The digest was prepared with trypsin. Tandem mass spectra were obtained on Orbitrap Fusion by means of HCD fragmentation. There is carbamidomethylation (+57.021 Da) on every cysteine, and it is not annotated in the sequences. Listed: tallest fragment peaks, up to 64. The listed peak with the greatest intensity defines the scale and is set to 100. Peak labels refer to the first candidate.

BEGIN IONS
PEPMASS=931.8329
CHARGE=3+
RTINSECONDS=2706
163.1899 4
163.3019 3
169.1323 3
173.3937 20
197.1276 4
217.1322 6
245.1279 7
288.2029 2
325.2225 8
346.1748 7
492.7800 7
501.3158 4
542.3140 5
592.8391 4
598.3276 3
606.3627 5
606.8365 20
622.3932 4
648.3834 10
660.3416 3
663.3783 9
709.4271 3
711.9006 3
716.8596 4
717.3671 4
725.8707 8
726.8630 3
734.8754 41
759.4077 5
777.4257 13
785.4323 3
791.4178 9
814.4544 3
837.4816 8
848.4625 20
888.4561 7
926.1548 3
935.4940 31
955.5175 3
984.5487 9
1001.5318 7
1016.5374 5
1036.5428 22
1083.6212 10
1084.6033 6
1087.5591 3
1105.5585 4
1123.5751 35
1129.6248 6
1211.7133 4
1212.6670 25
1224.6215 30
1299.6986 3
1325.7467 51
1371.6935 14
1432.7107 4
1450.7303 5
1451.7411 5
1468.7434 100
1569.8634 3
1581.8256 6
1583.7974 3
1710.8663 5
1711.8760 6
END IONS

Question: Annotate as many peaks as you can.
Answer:
mz,ion
169.13,a2
197.13,b2
217.13,internal PF-CO
245.13,internal PF
288.20,y2
325.22,b3
346.17,internal PFT
492.78,b9++
501.32,y4
542.31,b10++
598.33,b11-NH3++
606.84,b11++
622.39,b6
648.38,y5
663.38,b12++
709.43,b7
711.90,b13++
725.87,y13-H2O++
734.88,y13++
759.41,y6-H2O
777.43,y6
785.43,b14++
791.42,y14++
837.48,b8
848.46,y7
926.15,prec-NH3+++
935.49,y8
984.55,b9
1036.54,y9
1083.62,b10
1105.56,y10-H2O
1123.58,y10
1212.67,b11
1224.62,y11
1325.75,b12
1371.69,y12
1450.73,y13-H2O
1451.74,y13-H2O isotope
1468.74,y13
1569.86,b14
1581.83,y14
1710.87,y15
1711.88,y15 isotope

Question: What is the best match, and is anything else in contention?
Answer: PVKPSLSQFVELPFTSTSAEFNVLR (firm, 99%)

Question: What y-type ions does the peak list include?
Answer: y2, y4, y5, y6, y7, y8, y9, y10, y11, y12, y13, y14 and y15.

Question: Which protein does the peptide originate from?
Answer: Periplasmic oligopeptide-binding protein (oppA, A0A0D8FXN5), residues 289 to 313.

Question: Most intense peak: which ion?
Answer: m/z: 1468.7434 | Ion: y13 | Description: the last 13 residues (PFTSTSAEFNVLR), charge 1+